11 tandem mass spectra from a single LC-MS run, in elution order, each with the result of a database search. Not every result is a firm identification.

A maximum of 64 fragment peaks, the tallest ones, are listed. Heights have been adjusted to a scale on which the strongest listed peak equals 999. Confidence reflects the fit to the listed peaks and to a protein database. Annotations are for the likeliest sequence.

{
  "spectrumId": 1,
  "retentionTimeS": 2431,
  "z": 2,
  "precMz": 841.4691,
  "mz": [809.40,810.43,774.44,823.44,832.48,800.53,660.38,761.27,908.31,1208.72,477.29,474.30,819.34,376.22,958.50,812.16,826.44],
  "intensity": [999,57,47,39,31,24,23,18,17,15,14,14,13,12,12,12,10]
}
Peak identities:
- y1 +K[TMT6plex], 376.22
- y2 +T, 477.29
- y5 +PSI, 774.44
- b2 +[TMT6plex]-ML, 474.30
- b6, 908.31
- p-H2O++, 832.48
Match: [TMT6plex]-MLGETM[Oxidation]PSITK[TMT6plex] (prob. 90%)
Mass error: +2.4 ppm | Bond coverage: 4 of 10 | Precursor neutral mass: 1680.924 Da

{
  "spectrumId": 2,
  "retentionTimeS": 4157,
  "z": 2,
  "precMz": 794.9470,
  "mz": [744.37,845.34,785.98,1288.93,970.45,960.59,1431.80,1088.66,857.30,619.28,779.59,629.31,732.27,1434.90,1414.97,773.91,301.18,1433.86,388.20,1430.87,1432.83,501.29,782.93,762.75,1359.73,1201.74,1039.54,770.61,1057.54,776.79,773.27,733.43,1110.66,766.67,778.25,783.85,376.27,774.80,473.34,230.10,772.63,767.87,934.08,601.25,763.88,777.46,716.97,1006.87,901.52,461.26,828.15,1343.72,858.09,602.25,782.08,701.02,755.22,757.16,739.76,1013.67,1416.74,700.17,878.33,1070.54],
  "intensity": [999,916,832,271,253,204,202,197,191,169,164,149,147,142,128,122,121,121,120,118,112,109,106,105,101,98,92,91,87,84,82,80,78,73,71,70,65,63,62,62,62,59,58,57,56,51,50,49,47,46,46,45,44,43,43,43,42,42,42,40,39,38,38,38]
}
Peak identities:
- y4, 461.26
- y6 +SA, 619.28
- y7 +L, 732.27
- y8 +L, 845.34
- y9 +N[Deamidated], 960.59
- y10 +Q, 1088.66
- y11 +L, 1201.74
- b1 +[TMT6plex]-A, 301.18
- b2 +S, 388.20
- b3 +L, 501.29
- b4 +Q, 629.31
- b5 +N[Deamidated], 744.37
- b6 +L, 857.30
- b7 +L, 970.45
- b8 +S, 1057.54
- b11 +ASQ, 1343.72
- b12 +A, 1414.97
- y10-H2O, 1070.54
- b8-H2O, 1039.54
- b9-H2O, 1110.66
- a3, 473.34
- p-H2O++, 785.98
- y7 M+1, 733.43
Match: [TMT6plex]-ASLQN[Deamidated]LLSASQAR (prob. 99%)
Mass error: +0.7 ppm | Bond coverage: 11 of 12 | Precursor neutral mass: 1587.879 Da

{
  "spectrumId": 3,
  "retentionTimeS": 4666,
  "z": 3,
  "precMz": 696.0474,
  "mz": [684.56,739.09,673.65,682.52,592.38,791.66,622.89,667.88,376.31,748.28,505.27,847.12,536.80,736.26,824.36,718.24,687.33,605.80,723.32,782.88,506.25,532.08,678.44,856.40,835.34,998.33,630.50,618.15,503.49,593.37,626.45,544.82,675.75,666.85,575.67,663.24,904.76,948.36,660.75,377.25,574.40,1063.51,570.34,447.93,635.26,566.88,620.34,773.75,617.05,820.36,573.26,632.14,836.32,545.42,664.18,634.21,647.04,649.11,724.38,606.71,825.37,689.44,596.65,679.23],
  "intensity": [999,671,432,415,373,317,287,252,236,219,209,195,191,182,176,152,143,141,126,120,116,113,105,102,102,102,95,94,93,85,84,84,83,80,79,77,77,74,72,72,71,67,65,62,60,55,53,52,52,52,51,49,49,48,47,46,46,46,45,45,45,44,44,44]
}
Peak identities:
- y1 +K[TMT6plex], 376.31
- y2 +E, 505.27
- y3 +S, 592.38
- y4 +M, 723.32
- y5 +T, 824.36
- b3 +[TMT6plex]-NLY, 620.34
- b5 +SL, 820.36
- b7++ +NA, 503.49
- b11++, 682.52
- b13++ +MS, 791.66
- b14++ +E, 856.40
- y3-H2O, 574.40
- y8-H2O, 1063.51
- b4-H2O, 689.44
- b10-H2O++, 622.89
- b11-H2O++, 673.65
- b12-H2O++, 739.09
- b14-H2O++, 847.12
- y1 M+1, 377.25
- y3 M+1, 593.37
- y4 M+1, 724.38
- y5 M+1, 825.37
Match: [TMT6plex]-NLYSLNAGSLTMSEK[TMT6plex] (prob. 90%)
Mass error: +1.0 ppm | Bond coverage: 8 of 14 | Precursor neutral mass: 2085.120 Da

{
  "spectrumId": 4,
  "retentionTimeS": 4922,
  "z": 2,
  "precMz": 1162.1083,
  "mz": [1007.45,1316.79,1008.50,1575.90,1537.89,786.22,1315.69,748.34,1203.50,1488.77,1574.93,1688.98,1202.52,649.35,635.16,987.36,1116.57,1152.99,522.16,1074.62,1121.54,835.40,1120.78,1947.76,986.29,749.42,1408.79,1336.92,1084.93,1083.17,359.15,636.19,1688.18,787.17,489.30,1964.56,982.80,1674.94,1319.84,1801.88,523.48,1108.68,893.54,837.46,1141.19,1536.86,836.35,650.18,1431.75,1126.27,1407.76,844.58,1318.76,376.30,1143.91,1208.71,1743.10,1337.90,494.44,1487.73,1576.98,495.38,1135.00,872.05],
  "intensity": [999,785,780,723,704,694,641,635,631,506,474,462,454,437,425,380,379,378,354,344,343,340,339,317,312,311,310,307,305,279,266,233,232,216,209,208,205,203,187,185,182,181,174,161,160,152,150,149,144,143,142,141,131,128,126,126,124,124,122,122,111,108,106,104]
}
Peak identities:
- y1 +K[TMT6plex], 376.30
- y2 +L, 489.30
- y3 +C[Carbamidomethyl], 649.35
- y4 +H, 786.22
- y6 +AE, 986.29
- y8 +SE, 1202.52
- y9 +I, 1315.69
- y11 +GD, 1487.73
- y12 +S, 1574.93
- y13++ +L, 844.58
- y15++ +YL, 982.80
- b1 +[TMT6plex]-E, 359.15
- b2 +Y, 522.16
- b3 +L, 635.16
- b4 +L, 748.34
- b5 +S, 835.40
- b7 +GD, 1007.45
- b8 +I, 1120.78
- b11 +SEA, 1407.76
- b12 +E, 1536.86
- b13++ +H, 837.46
- b10-H2O, 1318.76
- a2, 494.44
- b3 M+1, 636.19
- y3 M+1, 650.18
- b4 M+1, 749.42
- y4 M+1, 787.17
- b5 M+1, 836.35
- b7 M+1, 1008.50
Match: [TMT6plex]-EYLLSGDISEAEHC[Carbamidomethyl]LK[TMT6plex] via the M+1 peak (prob. 99%)
Bond coverage: 13 of 15 | Precursor neutral mass: 2322.202 Da (M+1 peak)

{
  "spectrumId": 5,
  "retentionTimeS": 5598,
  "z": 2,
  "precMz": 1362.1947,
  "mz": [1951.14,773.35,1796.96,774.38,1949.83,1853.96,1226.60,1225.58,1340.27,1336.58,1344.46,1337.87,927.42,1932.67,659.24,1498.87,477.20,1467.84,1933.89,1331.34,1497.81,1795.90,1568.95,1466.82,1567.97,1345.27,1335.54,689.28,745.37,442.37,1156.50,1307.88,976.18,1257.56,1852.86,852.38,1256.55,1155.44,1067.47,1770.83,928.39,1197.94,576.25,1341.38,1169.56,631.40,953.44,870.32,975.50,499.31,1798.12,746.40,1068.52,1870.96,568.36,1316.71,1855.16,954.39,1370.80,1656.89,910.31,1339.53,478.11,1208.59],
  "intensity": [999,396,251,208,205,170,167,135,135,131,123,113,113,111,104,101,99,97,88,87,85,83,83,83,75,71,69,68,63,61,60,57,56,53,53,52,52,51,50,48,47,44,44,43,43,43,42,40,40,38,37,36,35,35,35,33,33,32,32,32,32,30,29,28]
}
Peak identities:
- y5, 477.20
- y6 +V, 576.25
- y7 +L, 689.28
- y8 +Y, 852.38
- y9 +T, 953.44
- y10 +N, 1067.47
- y12 +GT, 1225.58
- y14 +LQ, 1466.82
- y15 +T, 1567.97
- y17 +PM, 1795.90
- y18 +G, 1852.86
- y18++, 927.42
- y19 +P, 1949.83
- y19++, 975.50
- b2 +[TMT6plex]-VL, 442.37
- b3 +G, 499.31
- b4 +C[Carbamidomethyl], 659.24
- b9, 1156.50
- b10 +T, 1257.56
- b11 +L, 1370.80
- b12 +Q, 1498.87
- b14 +GT, 1656.89
- b15 +N, 1770.83
- y12-NH3, 1208.59
- y13-H2O, 1335.54
- y13-NH3, 1336.58
- b7-H2O, 910.31
- b16-H2O, 1853.96
- a4, 631.40
- y5 M+1, 478.11
- y9 M+1, 954.39
- y10 M+1, 1068.52
- y15 M+1, 1568.95
Match: [TMT6plex]-VLGC[Carbamidomethyl]N[Deamidated]PGPMTLQGTNTYLVGTGSR (prob. 80%) or [TMT6plex]-VLGC[Carbamidomethyl]NPGPMTLQGTNTYLVGTGSR via the M+1 peak (prob. 10%)
Precursor neutral mass: 2722.375 Da

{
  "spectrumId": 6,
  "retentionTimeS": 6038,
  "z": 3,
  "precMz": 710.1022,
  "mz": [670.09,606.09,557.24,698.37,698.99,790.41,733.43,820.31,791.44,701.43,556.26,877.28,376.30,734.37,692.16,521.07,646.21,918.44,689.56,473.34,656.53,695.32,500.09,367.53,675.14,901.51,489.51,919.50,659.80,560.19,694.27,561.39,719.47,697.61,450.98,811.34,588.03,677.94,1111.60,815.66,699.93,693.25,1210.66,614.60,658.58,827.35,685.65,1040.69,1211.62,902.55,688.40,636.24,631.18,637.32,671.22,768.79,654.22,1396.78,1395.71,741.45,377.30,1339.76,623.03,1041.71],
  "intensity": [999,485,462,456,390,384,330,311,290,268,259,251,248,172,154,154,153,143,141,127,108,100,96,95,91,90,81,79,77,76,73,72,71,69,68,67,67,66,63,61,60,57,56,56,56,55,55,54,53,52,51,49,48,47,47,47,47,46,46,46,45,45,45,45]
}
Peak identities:
- y1 +K[TMT6plex], 376.30
- y2 +I, 489.51
- y3 +F, 636.24
- y4 +P, 733.43
- y4++, 367.53
- y5 +G, 790.41
- y6 +Q, 918.44
- y11++, 701.43
- b7, 1040.69
- b7++, 521.07
- b8 +A, 1111.60
- b8++, 556.26
- b9 +V, 1210.66
- b9++, 606.09
- b10++ +Q, 670.09
- b11 +G, 1395.71
- b11++, 698.37
- b13++ +PF, 820.31
- b14++ +I, 877.28
- y6-NH3, 901.51
- b11-H2O++, 689.56
- y1 M+1, 377.30
- y4 M+1, 734.37
- y6-NH3 M+1, 902.55
- y6 M+1, 919.50
- b9 M+1, 1211.62
- b11 M+1, 1396.78
Match: [TMT6plex]-RVEIEAIAVQGPFIK[TMT6plex] (prob. 99%)
Mass error: +1.2 ppm | Bond coverage: 9 of 14 | Precursor neutral mass: 2127.285 Da

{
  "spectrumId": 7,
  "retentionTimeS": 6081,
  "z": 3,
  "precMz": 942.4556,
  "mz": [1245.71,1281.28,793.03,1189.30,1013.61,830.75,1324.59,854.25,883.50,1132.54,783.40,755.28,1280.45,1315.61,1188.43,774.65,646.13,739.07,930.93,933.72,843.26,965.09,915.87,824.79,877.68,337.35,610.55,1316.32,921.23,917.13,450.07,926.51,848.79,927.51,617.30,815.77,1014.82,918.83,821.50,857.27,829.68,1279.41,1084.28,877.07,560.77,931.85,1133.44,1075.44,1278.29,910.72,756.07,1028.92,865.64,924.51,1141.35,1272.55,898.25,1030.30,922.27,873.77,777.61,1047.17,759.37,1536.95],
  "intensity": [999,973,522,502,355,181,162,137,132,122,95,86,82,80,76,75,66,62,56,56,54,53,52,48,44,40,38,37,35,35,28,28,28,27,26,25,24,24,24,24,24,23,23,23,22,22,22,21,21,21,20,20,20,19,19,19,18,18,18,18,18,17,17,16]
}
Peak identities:
- y4, 450.07
- b8++, 560.77
- b11++ +VAW, 739.07
- b12++ +A, 774.65
- b13++ +H, 843.26
- b15++ +PM[Oxidation], 965.09
- b18+++ +YGN, 755.28
- b19+++ +I, 793.03
- b20+++ +L, 830.75
- b21++ +A, 1280.45
- b21+++, 854.25
- b22++ +S, 1324.59
- b22+++, 883.50
- b22-NH3++ or b22-H2O++, 1315.61
Match: [TMT6plex]-GHEGPVWQVAWAHPM[Oxidation]YGNILASC[Carbamidomethyl] (prob. 85%) or anything else (prob. 15%)
Mass error: +1.2 ppm | Bond coverage: 10 of 22 | Precursor neutral mass: 2824.345 Da

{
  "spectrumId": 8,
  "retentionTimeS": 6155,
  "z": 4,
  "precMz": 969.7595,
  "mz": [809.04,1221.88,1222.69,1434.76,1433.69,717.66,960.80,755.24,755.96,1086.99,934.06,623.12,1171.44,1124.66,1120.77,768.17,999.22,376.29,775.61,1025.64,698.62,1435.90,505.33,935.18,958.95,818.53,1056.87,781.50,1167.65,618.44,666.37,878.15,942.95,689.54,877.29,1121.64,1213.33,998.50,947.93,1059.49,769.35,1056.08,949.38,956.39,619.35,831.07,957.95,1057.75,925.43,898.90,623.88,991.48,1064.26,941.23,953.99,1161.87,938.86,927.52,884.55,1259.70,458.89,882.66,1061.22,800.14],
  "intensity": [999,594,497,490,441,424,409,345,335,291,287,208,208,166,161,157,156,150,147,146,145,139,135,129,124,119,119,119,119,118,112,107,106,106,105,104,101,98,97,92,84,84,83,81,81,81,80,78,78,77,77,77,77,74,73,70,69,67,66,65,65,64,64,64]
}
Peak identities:
- y1 +K[TMT6plex], 376.29
- y2 +E, 505.33
- y3 +L, 618.44
- y4 +A, 689.54
- y10, 1433.69
- y10++, 717.66
- y11++ +T, 768.17
- y12++ +T, 818.53
- b4++, 458.89
- b9++, 698.62
- b10++ +N, 755.24
- b13++ +PFL, 934.06
- b14++ +E, 998.50
- b15++ +D, 1056.08
- b16++ +E, 1120.77
- b17++ +T, 1171.44
- b18++ +T, 1221.88
- y10 M+1, 1434.76
Match: [TMT6plex]-K[TMT6plex]LESPPPSTNPFLEDETTPEM[Oxidation]EELALEK[TMT6plex] via the M+1 peak (prob. 98%)
Bond coverage: 13 of 27 | Precursor neutral mass: 3875.009 Da (M+1 peak)

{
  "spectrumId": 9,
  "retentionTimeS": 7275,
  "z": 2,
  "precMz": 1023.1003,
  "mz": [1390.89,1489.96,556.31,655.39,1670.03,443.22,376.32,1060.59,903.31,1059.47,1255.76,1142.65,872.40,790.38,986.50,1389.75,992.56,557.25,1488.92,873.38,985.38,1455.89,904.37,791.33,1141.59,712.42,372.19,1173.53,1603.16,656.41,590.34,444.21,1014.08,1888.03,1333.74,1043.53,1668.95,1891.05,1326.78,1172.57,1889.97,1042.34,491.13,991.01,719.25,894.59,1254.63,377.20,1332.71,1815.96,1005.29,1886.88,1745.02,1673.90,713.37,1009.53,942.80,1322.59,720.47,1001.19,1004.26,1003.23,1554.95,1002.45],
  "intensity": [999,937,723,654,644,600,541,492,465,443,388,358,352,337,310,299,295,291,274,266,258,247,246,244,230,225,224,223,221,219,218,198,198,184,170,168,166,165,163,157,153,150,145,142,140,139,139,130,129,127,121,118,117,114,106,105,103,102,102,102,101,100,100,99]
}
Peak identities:
- y1 +K[TMT6plex], 376.32
- y2 +D, 491.13
- y3 +V, 590.34
- y4 +E, 719.25
- y5 +A, 790.38
- y6 +I, 903.31
- y7 +V, 1002.45
- y8 +G, 1059.47
- y9 +I, 1172.57
- y10 +C[Carbamidomethyl], 1332.71
- y11 +G, 1389.75
- b2 +[TMT6plex]-AA, 372.19
- b3 +A, 443.22
- b4 +I, 556.31
- b5 +V, 655.39
- b6 +G, 712.42
- b7 +C[Carbamidomethyl], 872.40
- b10 +IGV, 1141.59
- b11 +I, 1254.63
- b15, 1668.95
- y1 M+1, 377.20
- b3 M+1, 444.21
- b4 M+1, 557.25
- b5 M+1, 656.41
- b6 M+1, 713.37
- y6 M+1, 904.37
Match: [TMT6plex]-AAAIVGC[Carbamidomethyl]IGVIAEVDK[TMT6plex] via the M+1 peak (prob. 99%)
Bond coverage: 14 of 15 | Precursor neutral mass: 2044.186 Da (M+1 peak)

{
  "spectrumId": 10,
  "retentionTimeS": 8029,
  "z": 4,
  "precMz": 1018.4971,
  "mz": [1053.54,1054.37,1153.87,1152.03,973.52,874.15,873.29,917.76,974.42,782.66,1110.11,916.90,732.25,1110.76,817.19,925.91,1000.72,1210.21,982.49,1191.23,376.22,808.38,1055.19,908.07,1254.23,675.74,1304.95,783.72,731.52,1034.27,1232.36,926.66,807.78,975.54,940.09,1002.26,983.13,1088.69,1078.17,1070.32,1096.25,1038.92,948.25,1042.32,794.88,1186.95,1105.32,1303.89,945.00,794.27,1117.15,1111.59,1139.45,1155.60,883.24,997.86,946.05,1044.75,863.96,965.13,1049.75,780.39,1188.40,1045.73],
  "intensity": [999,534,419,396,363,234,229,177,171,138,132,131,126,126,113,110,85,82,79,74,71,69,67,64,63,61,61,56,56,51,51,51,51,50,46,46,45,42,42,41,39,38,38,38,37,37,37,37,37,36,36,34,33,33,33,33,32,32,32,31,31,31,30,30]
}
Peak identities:
- y1 +K[TMT6plex], 376.22
- y16++, 1110.11
- y17++ +S, 1153.87
- y18++ +L, 1210.21
- b13++, 782.66
- b16++ +SLS, 925.91
- b17++ +L, 982.49
- b16-H2O++, 916.90
- b17-H2O++, 973.52
- y15++ or y6-NH3, 1053.54
Match: [TMT6plex]-C[Carbamidomethyl]GPPPPIDNGDITSLSLPEYEPFSSVDYQC[Carbamidomethyl]QK[TMT6plex] via the M+2 peak (prob. 50%) or [TMT6plex]-C[Carbamidomethyl]GPPPPIDN[Deamidated]GDITSLSLPEYEPFSSVDYQC[Carbamidomethyl]QK[TMT6plex] via the M+1 peak (prob. 35%)
Either deamidation, or the instrument picked a heavier isotope.
Precursor neutral mass: 4069.959 Da (M+2 peak)

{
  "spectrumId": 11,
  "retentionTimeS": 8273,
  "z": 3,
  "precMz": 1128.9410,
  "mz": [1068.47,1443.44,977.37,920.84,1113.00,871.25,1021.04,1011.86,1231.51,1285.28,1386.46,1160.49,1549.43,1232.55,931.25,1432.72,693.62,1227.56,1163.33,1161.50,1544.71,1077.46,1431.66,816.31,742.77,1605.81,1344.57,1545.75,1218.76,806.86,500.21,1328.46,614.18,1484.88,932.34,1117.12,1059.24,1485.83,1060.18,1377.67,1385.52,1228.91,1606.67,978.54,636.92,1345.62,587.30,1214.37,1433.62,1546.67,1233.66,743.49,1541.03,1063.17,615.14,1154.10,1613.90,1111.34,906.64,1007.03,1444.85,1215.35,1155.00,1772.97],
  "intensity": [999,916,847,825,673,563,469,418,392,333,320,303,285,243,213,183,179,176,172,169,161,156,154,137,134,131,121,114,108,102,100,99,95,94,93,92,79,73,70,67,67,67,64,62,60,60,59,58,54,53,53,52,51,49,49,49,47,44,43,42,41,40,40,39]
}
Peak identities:
- y4, 500.21
- y5 +N, 614.18
- y7 +SD, 816.31
- y8 +D, 931.25
- y10 +TQ, 1160.49
- y11 +A, 1231.51
- y12 +L, 1344.57
- y13 +S, 1431.66
- y14 +L, 1544.71
- y16 +Q[Deamidated]V, 1772.97
- b1 +[TMT6plex]-K[TMT6plex], 587.30
- b7++, 636.92
- b8++ +L, 693.62
- b9 +V, 1484.88
- b9++, 742.77
- b10++ +Q, 806.86
- b12++ +Q[Deamidated]V, 920.84
- b13++ +L, 977.37
- b14++ +S, 1021.04
- b15++ +L, 1077.46
- b16++ +A, 1113.00
- b19++ +TQD, 1285.28
- b20++ +S, 1328.46
- b21++ +D, 1386.46
- b22++ +N, 1443.44
- b24++ +PD, 1549.43
- b25++ +L, 1605.81
- b18-H2O++, 1218.76
- y5 M+1, 615.14
- y8 M+1, 932.34
- y10 M+1, 1161.50
- y11 M+1, 1232.55
- y12 M+1, 1345.62
- b9 M+1, 1485.83
- y14 M+1, 1545.75
Match: [TMT6plex]-K[TMT6plex]PTETQELVQQ[Deamidated]VLSLATQDSDNPDLR (prob. 65%) or [TMT6plex]-K[TMT6plex]PTETQELVQ[Deamidated]QVLSLATQDSDNPDLR (prob. 25%)
Too few site-determining ions to place the modification firmly.
Precursor neutral mass: 3383.801 Da

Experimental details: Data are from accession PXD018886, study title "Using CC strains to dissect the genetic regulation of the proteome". In terms of species, the sample is from Mus musculus. Recorded for this sample: material: liver; strain: Collaborative Cross inbred strains (mixed); mixed: 10 Collaborative Cross mice of both sexes plus pooled reference channel. Peptides were generated by digestion with trypsin. Fragmentation: CID; instrument: Orbitrap Fusion Lumos. Fragment tolerance: 0.5 m/z.